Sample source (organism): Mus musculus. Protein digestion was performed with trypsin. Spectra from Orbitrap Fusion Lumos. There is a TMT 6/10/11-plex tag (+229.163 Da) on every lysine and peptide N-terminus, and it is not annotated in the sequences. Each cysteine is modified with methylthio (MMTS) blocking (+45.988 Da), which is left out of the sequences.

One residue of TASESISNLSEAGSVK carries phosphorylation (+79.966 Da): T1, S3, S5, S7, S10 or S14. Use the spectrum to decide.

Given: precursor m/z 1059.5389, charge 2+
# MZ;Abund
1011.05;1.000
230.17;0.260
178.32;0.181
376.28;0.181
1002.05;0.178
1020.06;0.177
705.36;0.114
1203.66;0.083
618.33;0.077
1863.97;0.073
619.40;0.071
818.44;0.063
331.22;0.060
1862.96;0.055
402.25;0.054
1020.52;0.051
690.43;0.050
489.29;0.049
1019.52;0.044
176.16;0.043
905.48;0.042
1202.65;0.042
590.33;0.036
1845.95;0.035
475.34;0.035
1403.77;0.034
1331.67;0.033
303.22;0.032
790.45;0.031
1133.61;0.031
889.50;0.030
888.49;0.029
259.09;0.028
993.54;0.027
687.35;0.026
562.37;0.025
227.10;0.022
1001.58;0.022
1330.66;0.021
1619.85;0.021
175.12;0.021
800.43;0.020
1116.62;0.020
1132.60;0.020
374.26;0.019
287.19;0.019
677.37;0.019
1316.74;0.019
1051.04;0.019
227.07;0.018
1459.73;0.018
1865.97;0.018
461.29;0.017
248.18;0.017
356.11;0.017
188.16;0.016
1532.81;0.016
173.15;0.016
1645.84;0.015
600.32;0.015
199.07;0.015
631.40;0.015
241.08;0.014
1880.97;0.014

For b7 at 905.48, b8 at 1019.52 and b9 at 1132.60, S10 gives a match and placement on S7 gives none. The ions y3 at 562.37, y4 at 619.40 and y5 at 690.43 fit S10 and not S14. On the basis of b5 at 705.36, b6 at 818.44 and b8 at 1019.52, the site that fits is S10, not S5. Site assignment: S10 (TASESISNLS[Phospho]EAGSVK).

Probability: 99%
Peak annotations: cleaved tag = 230.17 | a1 = 303.22 | b1 = 331.22 | a2 = 374.26 | y1 = 376.28 | b2 = 402.25 | a3 = 461.29 | y2 = 475.34 | b3 = 489.29 | y3 = 562.37 | a4 = 590.33 | b4-H2O = 600.32 | b4 = 618.33 | y4 = 619.40 | a5 = 677.37 | b5-H2O = 687.35 | y5 = 690.43 | b5 = 705.36 | a6 = 790.45 | b6-H2O = 800.43 | b6 = 818.44 | y7-H3PO4 = 888.49 | y7-H3PO4 13C = 889.50 | b7 = 905.48 | y8-H3PO4 = 1001.58 | b8 = 1019.52 | b8 13C = 1020.52 | b9 = 1132.60 | y10-H3PO4 = 1202.65 | b11-H3PO4 = 1330.66 | b11-H3PO4 13C = 1331.67